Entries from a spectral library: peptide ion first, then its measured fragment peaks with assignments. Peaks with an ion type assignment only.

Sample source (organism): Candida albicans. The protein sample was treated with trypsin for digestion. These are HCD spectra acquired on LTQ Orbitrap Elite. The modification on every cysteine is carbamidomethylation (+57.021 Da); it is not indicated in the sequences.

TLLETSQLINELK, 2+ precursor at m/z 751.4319
101.072,19 [imm. Q]
102.056,12 [imm. E]
129.103,63 [y1-H2O+]
130.087,20 [y1-NH3+]
147.114,37 [y1+]
187.145,100 [a2+]
215.140,90 [b2+]
260.199,24 [y2+]
328.224,10 [b3+]
357.180,13 [internal INE]
503.286,21 [y4+]
616.373,14 [y5+]
729.461,9 [y6+]
944.556,16 [y8+]
1045.598,21 [y9+]
1174.638,18 [y10+]
1287.725,14 [y11+]
Chance of being right: 99%

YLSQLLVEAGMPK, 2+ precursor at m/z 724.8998
101.072,15 [imm. Q]
102.056,7 [imm. E]
129.103,48 [y1-H2O+]
130.087,13 [y1-NH3+]
136.077,100 [imm. Y]
147.114,27 [y1+]
226.156,8 [y2-H2O+]
244.167,52 [y2+]
249.161,60 [a2+]
277.156,25 [b2+]
311.173,9 [internal LSQ-H2O]
329.184,18 [internal LSQ]
357.178,7 [internal VEAG]
432.233,9 [y4+]
442.270,8 [internal LSQL]
503.269,12 [y5+]
632.309,14 [y6+]
731.382,17 [y7+]
844.465,21 [y8+]
957.548,18 [y9+]
1172.641,14 [y11+]
Chance of being right: 99%

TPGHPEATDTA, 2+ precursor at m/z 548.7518
110.072,100 [imm. H]
171.114,20 [a2+]
173.093,28 [y2-H2O+]
191.104,91 [y2+]
199.109,20 [b2+]
288.120,23 [y3-H2O+]
292.141,33 [internal PGH]
298.142,18 [internal PEA]
310.145,9 [b6++]
345.666,15 [b7++]
365.196,35 [a4+]
375.178,17 [b4-H2O+]
393.191,74 [b4+]
444.695,17 [b9-H2O++]
453.704,32 [b9++]
514.220,30 [internal PEATD]
518.237,12 [internal PGHPE]
589.276,12 [internal PGHPEA]
619.290,11 [b6+]
672.314,14 [b7-H2O+]
686.301,11 [y7-H2O+]
690.325,32 [b7+]
773.358,10 [b8-H2O+]
791.367,12 [b8+]
888.390,17 [b9-H2O+]
906.401,52 [b9+]
Chance of being right: 99%

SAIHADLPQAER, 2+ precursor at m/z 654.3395
101.072,10 [imm. Q]
102.056,9 [imm. E]
110.072,100 [imm. H]
159.077,5 [b2+]
175.120,33 [y1+]
286.154,7 [y2-H2O+]
409.222,12 [b4+]
437.217,7 [internal IHAD]
480.265,6 [b5+]
518.766,25 [y9++]
600.314,14 [y5+]
713.399,15 [y6+]
828.425,16 [y7+]
899.466,22 [y8+]
1036.522,9 [y9+]
Chance of being right: 99%